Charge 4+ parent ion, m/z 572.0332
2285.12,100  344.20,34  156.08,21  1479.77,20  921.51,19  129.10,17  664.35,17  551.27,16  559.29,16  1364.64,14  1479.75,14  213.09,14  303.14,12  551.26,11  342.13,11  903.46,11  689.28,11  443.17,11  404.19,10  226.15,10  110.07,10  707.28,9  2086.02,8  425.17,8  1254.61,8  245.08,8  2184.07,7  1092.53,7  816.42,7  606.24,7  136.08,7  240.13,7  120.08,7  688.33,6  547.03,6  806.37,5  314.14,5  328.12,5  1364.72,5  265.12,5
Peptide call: TPDETYVPKAFDEKLFTFH (confident)
Formula: C108H153N23O32; Calculated mass: 2284.1052 Da; Precursor mass error: -0.7 ppm; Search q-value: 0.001; From protein: Albumin (ALB, P02769); Protein positions: 515-533; Species: Bos taurus; Precursor neutral mass: 2284.104 Da; Order taken from the database: P2-D3, T5-Y6, P8-K9, A10-D12, E13-K14
Explained peaks:
m/z 156.08: y1
m/z 303.14: y2
m/z 404.19: y3
m/z 551.26: y4
m/z 664.35: y5
m/z 921.51: y7
m/z 1254.61: y10
m/z 1479.77: y12
m/z 2184.07: y18
m/z 1092.53: y18(2+)
m/z 314.14: b3
m/z 443.17: b4
m/z 707.28: b6
m/z 806.37: b7
m/z 1364.64: b12
m/z 903.46: y7-18
m/z 1364.72: y11-18
m/z 425.17: b4-18
m/z 689.28: b6-18
m/z 2285.12: precursor
m/z 213.09: internal PD
m/z 226.15: internal PK
m/z 245.08: internal DE
m/z 265.12: internal TY
m/z 342.13: internal PDE
m/z 559.29: internal PKAFD
m/z 606.24: internal PDETY
m/z 688.33: internal PKAFDE
m/z 110.07: immonium H
m/z 136.08: immonium Y

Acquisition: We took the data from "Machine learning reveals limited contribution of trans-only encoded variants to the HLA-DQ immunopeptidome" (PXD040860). Origin (species): Homo sapiens. Experimental condition: run type: fraction series; strain: IHW09072; material: HLA-homozygous B lymphoblastoid cells; medium: RPMI with 15% fetal bovine serum and sodium pyruvate; extract: HLA-DQ-bound peptides (SPVL3 antibody affinity eluate); fraction: RP-HPLC fraction 24. No protease step here; the peptides were measured undigested. The spectra were recorded on TripleTOF 5600.